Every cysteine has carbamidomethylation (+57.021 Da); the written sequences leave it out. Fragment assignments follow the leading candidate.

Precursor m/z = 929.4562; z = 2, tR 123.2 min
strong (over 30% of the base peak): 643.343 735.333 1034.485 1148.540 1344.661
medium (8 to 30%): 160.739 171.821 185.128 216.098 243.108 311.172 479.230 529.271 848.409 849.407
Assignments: y7 (735.33), y8 (848.41), y9 (1034.49), y10 (1148.54), y12 (1344.66), b2 (185.13), internal SQ (216.10), internal QN (243.11), internal NPV (311.17), y8+i (849.41)
Candidates, best first:
1. IASQNPVNWLNNDGSTK | 90%
Chemical formula: C79H124N24O28 | Calculated monoisotopic mass: 1856.9017 Da | Bonds covered: 6 of 16 | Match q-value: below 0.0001 | Source protein: Type IV pilus biogenesis factor PilY1 (pilY1, Q9HVM8) | Location: 1005-1021 | Protein's organism: Pseudomonas aeruginosa | Precursor neutral mass: 1856.898 Da

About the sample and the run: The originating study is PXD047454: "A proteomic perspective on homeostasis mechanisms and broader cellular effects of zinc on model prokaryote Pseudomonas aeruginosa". This one is from Pseudomonas aeruginosa PAO1. Sample conditions: material: cells; medium: M9 minimal medium; time: 16 h (mid-log phase). Enzymatic digestion was performed using trypsin. Data acquired on Q Exactive.